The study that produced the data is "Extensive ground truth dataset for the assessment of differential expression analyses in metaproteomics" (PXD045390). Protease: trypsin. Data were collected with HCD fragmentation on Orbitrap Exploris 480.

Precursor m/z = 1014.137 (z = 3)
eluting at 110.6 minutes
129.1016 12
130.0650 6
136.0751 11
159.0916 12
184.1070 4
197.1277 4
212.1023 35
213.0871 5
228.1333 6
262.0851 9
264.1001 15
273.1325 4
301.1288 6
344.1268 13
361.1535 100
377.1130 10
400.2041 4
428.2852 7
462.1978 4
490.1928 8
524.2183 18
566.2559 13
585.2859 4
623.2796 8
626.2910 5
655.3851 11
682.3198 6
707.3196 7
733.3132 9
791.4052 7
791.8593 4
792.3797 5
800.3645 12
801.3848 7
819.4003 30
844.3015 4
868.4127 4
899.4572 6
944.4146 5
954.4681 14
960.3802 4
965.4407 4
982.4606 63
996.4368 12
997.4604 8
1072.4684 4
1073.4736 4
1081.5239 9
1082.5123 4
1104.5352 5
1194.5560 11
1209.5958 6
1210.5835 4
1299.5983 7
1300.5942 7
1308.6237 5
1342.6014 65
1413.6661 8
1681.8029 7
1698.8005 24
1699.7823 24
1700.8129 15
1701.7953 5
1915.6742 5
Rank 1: TC[+57.0215]DIKDPNQNINWVPPQGGEGPVYPNM
P(correct): 99%
Other contenders: nothing close
Theoretical neutral mass: 3039.3855 Da | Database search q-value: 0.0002 | Neutral mass: 3039.389 Da | Stretches of unproven order: T1-C2, K5-D6, P7-N8, N10-I11, P15-P22, N26-M27
Ions assigned:
- y3+, 361.1535
- y13+, 1342.6014
- internal-PN, 212.1023
- b14+, 1698.8005
- y4+, 524.2183
- y2+, 264.1001
- internal-PPQGGE, 566.2559
- y3-NH3+, 344.1268
- b13++, 800.3645
- Imm-W, 159.0916
- Imm-Y, 136.0751
- b3+, 377.1130
- b6+, 733.3132
- b2+, 262.0851
- b12+, 1413.6661
- y5+, 623.2796
- b4+, 490.1928
- b11+ isotope, 1300.5942
- b11+, 1299.5983
- b12++, 707.3196
- internal-NI, 228.1333
- internal-NW, 301.1288
- internal-DP, 213.0871
- b8+, 944.4146
- internal-NW-CO, 273.1325
- b9+ isotope, 1073.4736
- b13-NH3++, 791.8593
- b9+, 1072.4684
- internal-VP, 197.1277
- internal-PN-CO, 184.1070
- a4+, 462.1978